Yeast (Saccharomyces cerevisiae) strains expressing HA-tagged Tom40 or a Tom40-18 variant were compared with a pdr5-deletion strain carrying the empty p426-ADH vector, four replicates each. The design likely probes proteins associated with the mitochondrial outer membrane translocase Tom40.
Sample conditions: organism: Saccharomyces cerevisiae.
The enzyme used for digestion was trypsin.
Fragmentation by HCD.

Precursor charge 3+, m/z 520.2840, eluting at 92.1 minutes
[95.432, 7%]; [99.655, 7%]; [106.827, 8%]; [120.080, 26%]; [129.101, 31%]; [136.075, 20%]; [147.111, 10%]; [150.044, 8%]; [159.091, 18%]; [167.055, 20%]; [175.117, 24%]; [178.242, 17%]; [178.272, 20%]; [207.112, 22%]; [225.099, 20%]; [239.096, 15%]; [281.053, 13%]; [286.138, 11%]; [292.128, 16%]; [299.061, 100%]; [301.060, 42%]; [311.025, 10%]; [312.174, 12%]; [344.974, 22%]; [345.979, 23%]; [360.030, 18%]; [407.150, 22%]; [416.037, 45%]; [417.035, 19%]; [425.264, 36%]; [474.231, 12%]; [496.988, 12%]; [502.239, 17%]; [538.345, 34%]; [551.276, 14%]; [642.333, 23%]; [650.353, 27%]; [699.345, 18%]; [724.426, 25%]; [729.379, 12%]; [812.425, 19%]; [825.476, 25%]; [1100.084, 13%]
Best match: FKEDTITWLLHR
Probability: 99%
Modified residues: none; Formula: C73H111N19O19; Monoisotopic mass: 1557.8304 Da; Precursor error: -0.1 ppm; Bonds covered: 7 of 11; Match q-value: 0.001; Residues whose order the peaks leave open: F1-K2, E3-I6
Annotated peaks: 120.08 immonium F, 159.09 immonium W, 175.12 y1, 312.17 y2, 425.26 y3, 502.24 b4-18, 538.35 y4, 642.33 y10(2+), 724.43 y5, 825.48 y6